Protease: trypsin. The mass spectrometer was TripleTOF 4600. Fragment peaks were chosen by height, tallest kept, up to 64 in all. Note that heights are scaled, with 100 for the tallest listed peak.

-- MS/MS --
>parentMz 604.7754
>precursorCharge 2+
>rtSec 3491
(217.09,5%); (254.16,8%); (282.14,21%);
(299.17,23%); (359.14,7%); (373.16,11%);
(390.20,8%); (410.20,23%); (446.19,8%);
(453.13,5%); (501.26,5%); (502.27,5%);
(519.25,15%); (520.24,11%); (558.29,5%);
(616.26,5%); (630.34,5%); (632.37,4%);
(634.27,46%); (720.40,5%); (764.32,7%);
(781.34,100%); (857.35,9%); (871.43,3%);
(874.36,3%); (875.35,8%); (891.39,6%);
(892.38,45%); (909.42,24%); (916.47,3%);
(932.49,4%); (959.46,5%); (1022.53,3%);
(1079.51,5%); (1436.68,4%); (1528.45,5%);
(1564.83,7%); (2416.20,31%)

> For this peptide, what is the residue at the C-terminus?
Lysine (K).

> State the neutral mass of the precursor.
The calculation (m/z − 1.00728) × 2 returns 1207.536 Da.

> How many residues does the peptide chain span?
The peptide is 10 residues long.

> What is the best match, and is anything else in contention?
EGLQFDENEK (near certain, 99%)

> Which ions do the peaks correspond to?
282.14 is b3-H2O, 390.20 is y3, 410.20 is b4-H2O, 446.19 is y7-H2O^2, 519.25 is y4, 616.26 is y5-H2O, 634.27 is y5, 764.32 is y6-NH3, 781.34 is y6, 891.39 is y7-H2O, 892.38 is y7-NH3, 909.42 is y7, 1079.51 is y9

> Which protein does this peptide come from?
Endoplasmin (XELAEV_18017384mg, A0A974DD77), residues 593 to 602 (shared; other genes: 2).

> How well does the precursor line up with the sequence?
Theoretical m/z 604.7751; mass error +0.5 ppm.

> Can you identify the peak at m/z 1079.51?
m/z 1079.51, ion y9, the last 9 residues (GLQFDENEK), charge 1+.